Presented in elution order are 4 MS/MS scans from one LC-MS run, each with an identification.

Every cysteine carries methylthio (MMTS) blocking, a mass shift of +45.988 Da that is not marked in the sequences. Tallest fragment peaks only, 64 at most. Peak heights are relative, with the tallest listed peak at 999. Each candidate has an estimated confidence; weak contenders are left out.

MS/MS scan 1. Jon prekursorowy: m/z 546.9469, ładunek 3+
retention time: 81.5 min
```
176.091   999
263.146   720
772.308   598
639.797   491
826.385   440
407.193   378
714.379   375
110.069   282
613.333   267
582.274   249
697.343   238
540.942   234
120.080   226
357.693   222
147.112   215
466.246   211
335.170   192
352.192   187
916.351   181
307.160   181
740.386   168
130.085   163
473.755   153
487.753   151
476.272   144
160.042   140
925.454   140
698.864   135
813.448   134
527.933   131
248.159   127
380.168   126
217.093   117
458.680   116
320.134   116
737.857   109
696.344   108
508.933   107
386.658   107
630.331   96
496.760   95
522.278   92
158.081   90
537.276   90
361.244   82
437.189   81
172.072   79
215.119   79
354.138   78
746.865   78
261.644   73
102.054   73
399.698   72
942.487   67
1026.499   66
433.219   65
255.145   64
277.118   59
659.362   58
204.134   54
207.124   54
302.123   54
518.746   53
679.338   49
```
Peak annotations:
| m/z | ion |
|---|---|
| 147.112 | y(1) +K |
| 248.159 | y(2) +T |
| 361.244 | y(3) +I |
| 476.272 | y(4) +D |
| 613.333 | y(5) +H |
| 714.379 | y(6) +T |
| 357.693 | y(6)++ |
| 813.448 | y(7) +V |
| 942.487 | y(8) +E |
| 630.331 | y(11)++ +GIF |
| 698.864 | y(12)++ +H |
| 508.933 | y(14)+++ +GA |
| 172.072 | b(3) +GGG |
| 380.168 | b(5) +AH |
| 437.189 | b(6) +G |
| 697.343 | b(8) +IF |
| 826.385 | b(9) +E |
| 925.454 | b(10) +V |
| 1026.499 | b(11) +T |
| 639.797 | b(13)++ +HD |
| 696.344 | b(14)++ +I |
| 746.865 | b(15)++ +T |
| 130.085 | y(1)-NH3 |
| 679.338 | b(8)-H2O |
| 737.857 | b(15)-H2O++ |
| 540.942 | p-H2O+++ |
| 277.118 | internal FE |
| 354.138 | internal THD |
| 102.054 | immonium E |
| 110.069 | immonium H |
| 120.080 | immonium F |
Proposed peptide: GGGAHGIFEVTHDITK
Match probability: 0.99
Elemental formula: C72H111N21O23; Precursor mass error: +1.6 ppm; From protein: Catalase (HPBE_LOCUS21153, A0A3P8CQM1)

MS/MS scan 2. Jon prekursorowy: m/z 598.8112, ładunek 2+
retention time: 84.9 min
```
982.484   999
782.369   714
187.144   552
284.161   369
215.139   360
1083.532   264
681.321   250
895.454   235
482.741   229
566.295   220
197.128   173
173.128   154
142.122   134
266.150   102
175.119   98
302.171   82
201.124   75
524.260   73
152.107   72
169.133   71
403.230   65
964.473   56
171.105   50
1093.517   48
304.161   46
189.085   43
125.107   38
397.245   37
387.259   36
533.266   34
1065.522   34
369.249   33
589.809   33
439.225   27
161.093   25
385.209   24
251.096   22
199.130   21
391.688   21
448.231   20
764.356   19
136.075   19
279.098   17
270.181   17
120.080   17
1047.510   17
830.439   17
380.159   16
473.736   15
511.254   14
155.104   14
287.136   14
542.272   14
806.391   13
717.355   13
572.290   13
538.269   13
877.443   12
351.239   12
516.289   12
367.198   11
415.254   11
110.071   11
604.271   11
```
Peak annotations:
| m/z | ion |
|---|---|
| 175.119 | y(1) +R |
| 304.161 | y(2) +E |
| 403.230 | y(3) +V |
| 566.295 | y(4) +Y |
| 681.321 | y(5) +D |
| 782.369 | y(6) +T |
| 391.688 | y(6)++ |
| 895.454 | y(7) +L |
| 448.231 | y(7)++ |
| 982.484 | y(8) +S |
| 1083.532 | y(9) +T |
| 542.272 | y(9)++ |
| 215.139 | b(2) +LT |
| 302.171 | b(3) +S |
| 415.254 | b(4) +L |
| 287.136 | y(2)-NH3 |
| 764.356 | y(6)-H2O |
| 877.443 | y(7)-H2O |
| 439.225 | y(7)-H2O++ |
| 964.473 | y(8)-H2O |
| 482.741 | y(8)-H2O++ |
| 1065.522 | y(9)-H2O |
| 533.266 | y(9)-H2O++ |
| 197.128 | b(2)-H2O |
| 284.161 | b(3)-H2O |
| 397.245 | b(4)-H2O |
| 187.144 | a(2) |
| 387.259 | a(4) |
| 589.809 | p-H2O++ |
| 161.093 | internal TS-CO |
| 173.128 | internal SL-CO |
| 189.085 | internal TS |
| 201.124 | internal SL |
| 279.098 | internal DY |
| 136.075 | immonium Y |
Proposed peptide: LTSLTDYVER
Match probability: 0.99
Elemental formula: C52H85N13O19; Precursor mass error: -0.5 ppm

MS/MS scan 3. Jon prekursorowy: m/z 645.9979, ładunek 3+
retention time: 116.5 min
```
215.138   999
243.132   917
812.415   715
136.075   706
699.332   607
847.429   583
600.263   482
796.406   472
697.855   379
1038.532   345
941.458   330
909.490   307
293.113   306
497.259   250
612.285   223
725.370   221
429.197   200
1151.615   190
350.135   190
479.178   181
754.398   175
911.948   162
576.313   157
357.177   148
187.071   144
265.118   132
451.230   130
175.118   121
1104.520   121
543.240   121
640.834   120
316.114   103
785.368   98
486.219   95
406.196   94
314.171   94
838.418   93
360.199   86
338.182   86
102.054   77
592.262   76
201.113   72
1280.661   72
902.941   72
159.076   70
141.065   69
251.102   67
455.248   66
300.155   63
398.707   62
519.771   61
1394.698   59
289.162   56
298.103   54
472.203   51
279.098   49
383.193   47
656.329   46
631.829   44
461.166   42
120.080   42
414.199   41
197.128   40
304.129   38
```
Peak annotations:
| m/z | ion |
|---|---|
| 175.118 | y(1) +R |
| 289.162 | y(2) +N |
| 360.199 | y(3) +A |
| 497.259 | y(4) +H |
| 612.285 | y(5) +D |
| 725.370 | y(6) +L |
| 796.406 | y(7) +A |
| 398.707 | y(7)++ |
| 909.490 | y(8) +I |
| 455.248 | y(8)++ |
| 1038.532 | y(9) +E |
| 519.771 | y(9)++ |
| 1151.615 | y(10) +L |
| 576.313 | y(10)++ |
| 1280.661 | y(11) +E |
| 640.834 | y(11)++ |
| 1394.698 | y(12) +N |
| 697.855 | y(12)++ |
| 754.398 | y(13)++ +I |
| 847.429 | y(15)++ +AD |
| 911.948 | y(16)++ +E |
| 243.132 | b(2) +LE |
| 314.171 | b(3) +A |
| 429.197 | b(4) +D |
| 656.329 | b(6) +IN |
| 785.368 | b(7) +E |
| 631.829 | y(11)-H2O++ |
| 838.418 | y(15)-H2O++ |
| 902.941 | y(16)-H2O++ |
| 215.138 | a(2) |
| 159.076 | internal AD-CO |
| 187.071 | internal AD |
| 298.103 | internal EAD-H2O |
| 300.155 | internal ADI |
| 316.114 | internal EAD |
| 357.177 | internal INE |
| 414.199 | internal ADIN |
| 472.203 | internal DINE |
| 486.219 | internal NELE |
| 102.054 | immonium E |
Proposed peptide: LEADINELEIALDHANR
Match probability: 0.99
Elemental formula: C82H134N24O30; Precursor mass error: +1.1 ppm; From protein: Myosin-3 (HPBE_LOCUS11362, A0A183FTG3)

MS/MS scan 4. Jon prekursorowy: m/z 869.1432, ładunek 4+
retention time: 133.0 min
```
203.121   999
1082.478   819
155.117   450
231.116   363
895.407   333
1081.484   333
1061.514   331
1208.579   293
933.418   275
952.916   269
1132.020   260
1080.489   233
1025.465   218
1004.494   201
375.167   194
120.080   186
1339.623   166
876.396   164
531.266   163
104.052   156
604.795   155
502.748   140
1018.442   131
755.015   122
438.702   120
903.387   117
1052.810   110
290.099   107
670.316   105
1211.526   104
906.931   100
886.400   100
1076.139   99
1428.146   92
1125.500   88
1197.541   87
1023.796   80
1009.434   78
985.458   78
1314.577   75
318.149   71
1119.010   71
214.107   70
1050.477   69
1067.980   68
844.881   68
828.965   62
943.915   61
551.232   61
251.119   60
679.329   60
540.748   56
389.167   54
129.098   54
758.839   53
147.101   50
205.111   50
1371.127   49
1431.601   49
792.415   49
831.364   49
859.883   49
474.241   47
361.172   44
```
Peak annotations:
| m/z | ion |
|---|---|
| 679.329 | y(6) |
| 792.415 | y(7) +I |
| 1004.494 | y(9) +PD |
| 502.748 | y(9)++ |
| 1061.514 | y(10) +G |
| 531.266 | y(10)++ |
| 1208.579 | y(11) +F |
| 604.795 | y(11)++ |
| 1339.623 | y(12) +M |
| 670.316 | y(12)++ |
| 906.931 | y(16)++ |
| 1050.477 | y(19)++ +GET |
| 1119.010 | y(20)++ +H |
| 1314.577 | y(23)++ +EDF |
| 1371.127 | y(24)++ +L |
| 1428.146 | y(25)++ +N |
| 985.458 | y(26)+++ +V |
| 1023.796 | y(27)+++ +D |
| 1052.810 | y(28)+++ +S |
| 1125.500 | y(30)+++ +MS |
| 231.116 | b(2) +VM |
| 318.149 | b(3) +S |
| 831.364 | b(15)++ |
| 1018.442 | b(18)++ +PYN |
| 1067.980 | b(19)++ +V |
| 952.916 | b(17)-NH3++ |
| 1009.434 | b(18)-H2O++ |
| 203.121 | a(2) |
| 290.099 | internal SSD |
| 375.167 | internal PYN |
| 389.167 | internal SSDV |
| 104.052 | immonium M |
| 120.080 | immonium F |
Proposed peptide: VMSSDVNLEDFHGETPYNVMFGPDICGPTKK
Match probability: 0.99
Elemental formula: C151H229N37O49S4; Precursor mass error: -0.3 ppm; From protein: Calreticulin (crt, Q0VJ74)

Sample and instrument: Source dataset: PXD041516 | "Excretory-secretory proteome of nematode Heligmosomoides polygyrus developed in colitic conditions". The sample originates from Heligmosomoides polygyrus bakeri. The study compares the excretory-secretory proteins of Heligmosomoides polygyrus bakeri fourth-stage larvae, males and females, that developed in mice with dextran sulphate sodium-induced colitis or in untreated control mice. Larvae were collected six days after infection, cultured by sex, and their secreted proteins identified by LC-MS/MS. Recorded for this sample: material: excretory-secretory products; time: L4 stage (6 days post infection). Digestion enzyme: trypsin. Run on LTQ Orbitrap Elite.